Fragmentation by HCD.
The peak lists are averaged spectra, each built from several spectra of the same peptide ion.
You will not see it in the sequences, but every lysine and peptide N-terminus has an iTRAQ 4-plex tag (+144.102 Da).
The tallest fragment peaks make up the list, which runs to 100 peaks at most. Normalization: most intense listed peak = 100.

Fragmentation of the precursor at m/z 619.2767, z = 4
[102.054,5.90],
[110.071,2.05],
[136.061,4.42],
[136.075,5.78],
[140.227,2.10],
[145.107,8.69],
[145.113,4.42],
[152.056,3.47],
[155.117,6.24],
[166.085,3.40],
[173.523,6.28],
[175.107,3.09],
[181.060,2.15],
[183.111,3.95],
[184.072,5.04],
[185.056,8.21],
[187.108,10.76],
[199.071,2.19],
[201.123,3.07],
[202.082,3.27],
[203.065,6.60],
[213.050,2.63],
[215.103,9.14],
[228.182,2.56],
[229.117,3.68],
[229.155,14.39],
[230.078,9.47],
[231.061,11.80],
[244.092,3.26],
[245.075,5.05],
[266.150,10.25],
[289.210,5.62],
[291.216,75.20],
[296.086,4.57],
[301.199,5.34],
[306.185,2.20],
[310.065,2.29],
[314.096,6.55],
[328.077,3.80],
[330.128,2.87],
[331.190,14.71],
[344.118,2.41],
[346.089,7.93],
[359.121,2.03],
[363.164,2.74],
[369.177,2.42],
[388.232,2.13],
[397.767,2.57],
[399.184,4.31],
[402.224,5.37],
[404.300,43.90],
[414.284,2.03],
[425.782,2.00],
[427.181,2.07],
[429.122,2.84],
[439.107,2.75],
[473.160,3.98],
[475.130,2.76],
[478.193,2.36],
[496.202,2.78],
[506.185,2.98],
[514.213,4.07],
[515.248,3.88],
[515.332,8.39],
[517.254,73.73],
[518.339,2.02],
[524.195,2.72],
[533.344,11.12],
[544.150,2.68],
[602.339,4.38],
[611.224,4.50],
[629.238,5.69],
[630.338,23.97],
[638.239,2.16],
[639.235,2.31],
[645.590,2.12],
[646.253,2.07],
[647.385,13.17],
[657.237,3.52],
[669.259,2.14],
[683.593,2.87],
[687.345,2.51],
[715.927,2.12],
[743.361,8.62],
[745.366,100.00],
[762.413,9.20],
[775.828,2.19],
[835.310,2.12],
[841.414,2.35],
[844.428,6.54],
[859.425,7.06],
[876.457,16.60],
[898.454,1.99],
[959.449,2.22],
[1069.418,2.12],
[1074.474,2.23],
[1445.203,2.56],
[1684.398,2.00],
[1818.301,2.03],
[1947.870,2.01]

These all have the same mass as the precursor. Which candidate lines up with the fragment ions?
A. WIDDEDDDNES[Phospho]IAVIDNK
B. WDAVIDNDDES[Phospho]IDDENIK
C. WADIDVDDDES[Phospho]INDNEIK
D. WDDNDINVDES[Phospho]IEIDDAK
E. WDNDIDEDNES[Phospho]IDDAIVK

Choose C, WADIDVDDDES[Phospho]INDNEIK.

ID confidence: 0.99
Assignments:
  102.05 immonium E
  145.11 intact tag
  187.11 int. DV-CO
  201.12 int. DI-CO
  202.08 int. ND-CO
  203.07 int. DD-CO
  215.10 int. DV
  229.12 int. DI
  230.08 int. ND
  231.06 int. DD
  244.09 int. NE
  245.08 int. DE
  291.22 y1
  330.13 int. DVD
  331.19 b1
  344.12 int. NDN
  346.09 int. DDD
  359.12 int. DNE
  402.22 b2
  404.30 y2
  473.16 int. NDNE
  475.13 int. DDDE
  515.33 y3-H2O
  517.25 b3
  533.34 y3
  602.34 a4
  630.34 b4
  647.39 y4
  745.37 b5
  762.41 y5
  844.43 b6
  859.43 y6-NH3
  876.46 y6